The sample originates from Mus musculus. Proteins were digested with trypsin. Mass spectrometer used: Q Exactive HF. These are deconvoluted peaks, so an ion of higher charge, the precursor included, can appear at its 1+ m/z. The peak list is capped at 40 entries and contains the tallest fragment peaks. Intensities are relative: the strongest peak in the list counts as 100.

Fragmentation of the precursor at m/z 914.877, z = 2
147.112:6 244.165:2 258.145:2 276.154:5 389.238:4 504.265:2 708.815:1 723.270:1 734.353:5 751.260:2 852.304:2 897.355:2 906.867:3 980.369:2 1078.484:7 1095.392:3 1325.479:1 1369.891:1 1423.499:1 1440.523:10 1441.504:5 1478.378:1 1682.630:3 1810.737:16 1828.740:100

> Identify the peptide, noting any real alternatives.
[Gln->pyro-Glu]-QGEDNSHTQDTEDLEK (firm)

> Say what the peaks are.
147.112  y1
258.145  y2-18
276.154  y2
389.238  y3
504.265  y4
708.815  y12(2+)
723.270  a7
734.353  y6
751.260  b7
852.304  b8
980.369  b9
1078.484  y9
1095.392  b10
1325.479  b12
1423.499  b13-17
1440.523  b13
1682.630  b15
1828.740  precursor

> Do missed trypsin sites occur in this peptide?
Zero.

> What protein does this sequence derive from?
Protein LYRIC (Mtdh, Q80WJ7), residues 449 to 464.

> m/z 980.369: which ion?
Ion: b9. m/z: 980.369. Corresponds to the first 9 residues (QGEDNSHTQ), charge 1+.

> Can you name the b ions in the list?
b7, b8, b9, b10, b12, b13 and b15.